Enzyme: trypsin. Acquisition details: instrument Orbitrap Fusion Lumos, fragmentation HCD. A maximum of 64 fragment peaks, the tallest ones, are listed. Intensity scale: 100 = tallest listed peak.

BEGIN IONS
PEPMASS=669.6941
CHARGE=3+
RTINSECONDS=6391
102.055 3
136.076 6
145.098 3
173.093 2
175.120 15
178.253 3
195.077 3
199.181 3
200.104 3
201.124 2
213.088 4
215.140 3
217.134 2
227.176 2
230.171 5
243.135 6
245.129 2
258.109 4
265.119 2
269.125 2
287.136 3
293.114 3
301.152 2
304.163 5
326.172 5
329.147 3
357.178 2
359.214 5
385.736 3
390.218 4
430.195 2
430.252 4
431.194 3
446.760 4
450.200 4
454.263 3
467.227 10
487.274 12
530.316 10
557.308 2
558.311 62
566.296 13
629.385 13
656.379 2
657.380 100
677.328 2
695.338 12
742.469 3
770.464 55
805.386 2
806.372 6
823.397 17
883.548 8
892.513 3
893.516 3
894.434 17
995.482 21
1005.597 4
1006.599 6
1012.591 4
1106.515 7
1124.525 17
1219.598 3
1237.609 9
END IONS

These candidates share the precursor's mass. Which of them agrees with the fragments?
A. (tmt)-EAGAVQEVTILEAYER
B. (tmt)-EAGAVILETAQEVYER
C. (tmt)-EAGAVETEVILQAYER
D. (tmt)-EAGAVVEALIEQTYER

B, that is, (tmt)-EAGAVILETAQEVYER.

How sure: 99%
Annotated peaks: 657.380 b5, 558.311 b4, 770.464 b6, 995.482 y8, 823.397 y6, 1124.525 y9, 894.434 y7, 175.120 y1, 566.296 y4, 629.385 a5, 695.338 y5, 487.274 b3, 530.316 a4, 467.227 y3, 1237.609 y10, 883.548 b7, 1106.515 y9-H2O, 806.372 y6-NH3, 243.135 internal LE, 136.076 imm. Y, 230.171 intact tag, 359.214 b1, 304.163 y2, 258.109 internal QE, 450.200 y3-NH3, 1012.591 b8, 430.252 b2, 742.469 a6, 215.140 internal LE-CO, 200.104 internal AQ, 287.136 y2-NH3, 1219.598 y10-H2O, 329.147 internal AQE, 102.055 imm. E, 293.114 internal YE, 199.181 internal IL-CO, 145.098 internal TA-CO, 805.386 y6-H2O, 677.328 y5-H2O, 430.195 internal ETAQ, 265.119 internal YE-CO, 357.178 internal QEV, 173.093 internal TA, 227.176 internal IL, 301.152 internal TAQ